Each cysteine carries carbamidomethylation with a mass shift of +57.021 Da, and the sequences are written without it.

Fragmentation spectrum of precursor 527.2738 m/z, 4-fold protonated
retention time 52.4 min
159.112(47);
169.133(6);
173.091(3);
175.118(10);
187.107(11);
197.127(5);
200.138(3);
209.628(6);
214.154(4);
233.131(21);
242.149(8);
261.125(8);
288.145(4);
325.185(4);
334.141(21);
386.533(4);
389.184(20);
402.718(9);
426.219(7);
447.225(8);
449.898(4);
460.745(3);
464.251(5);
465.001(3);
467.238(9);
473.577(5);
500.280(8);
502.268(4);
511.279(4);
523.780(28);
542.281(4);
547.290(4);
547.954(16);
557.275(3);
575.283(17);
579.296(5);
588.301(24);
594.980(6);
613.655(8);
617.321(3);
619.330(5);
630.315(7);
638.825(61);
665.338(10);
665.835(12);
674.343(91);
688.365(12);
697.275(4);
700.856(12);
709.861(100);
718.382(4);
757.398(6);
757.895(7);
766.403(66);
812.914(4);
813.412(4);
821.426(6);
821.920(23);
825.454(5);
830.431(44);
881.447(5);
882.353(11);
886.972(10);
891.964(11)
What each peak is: 175.118 is y(1) +R; 209.628 is y(3)++ +SR; 547.290 is y(4) +E; 402.718 is y(6)++ +KE; 467.238 is y(7)++ +E; 523.780 is y(8)++ +L; 588.301 is y(9)++ +E; 638.825 is y(10)++ +T; 426.219 is y(10)+++; 674.343 is y(11)++ +A; 449.898 is y(11)+++; 709.861 is y(12)++ +A; 473.577 is y(12)+++; 766.403 is y(13)++ +I; 886.972 is y(15)++ +LQ; 187.107 is b(2) +SV; 334.141 is b(3) +M(+15.99); 447.225 is b(4) +L; 575.283 is b(5) +Q; 688.365 is b(6) +I; 830.431 is b(8) +AA; 579.296 is y(9)-H2O++; 630.315 is y(10)-NH3++; 665.338 is y(11)-H2O++; 665.835 is y(11)-NH3++; 700.856 is y(12)-H2O++; 757.398 is y(13)-H2O++; 757.895 is y(13)-NH3++; 821.426 is y(14)-H2O++; 821.920 is y(14)-NH3++; 557.275 is b(5)-H2O; 813.412 is b(8)-NH3; 159.112 is a(2); 511.279 is precursor-CH4SO++++; 173.091 is internal AT; 214.154 is internal LQ-CO; 233.131 is internal M(+15.99)L-CO; 242.149 is internal LQ; 261.125 is internal M(+15.99)L; 389.184 is internal M(+15.99)LQ; 502.268 is internal M(+15.99)LQI
Rank 1: SVM(+15.99)LQIAATELEKEESRR - high, 99%
Mods: oxidation on M3 | Monoisotopic mass: 2105.0787 Da | Mass error: -6.0 ppm | Backbone bonds with an ion: 14 of 17 | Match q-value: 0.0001 | Taxon: Mus musculus | Observed mass: 2105.066 Da

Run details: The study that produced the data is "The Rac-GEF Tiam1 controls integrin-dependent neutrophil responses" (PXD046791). Taxon: Mus musculus. Recorded for this sample: material: neutrophils; treatment: fMLP; bait GST-Rac1-G15A; extract: GST-Rac1-G15A pull-down, high-pH reversed-phase fractions. The digest was prepared with trypsin. The fragmentation method was HCD, and the measurements were made on Orbitrap Fusion Lumos.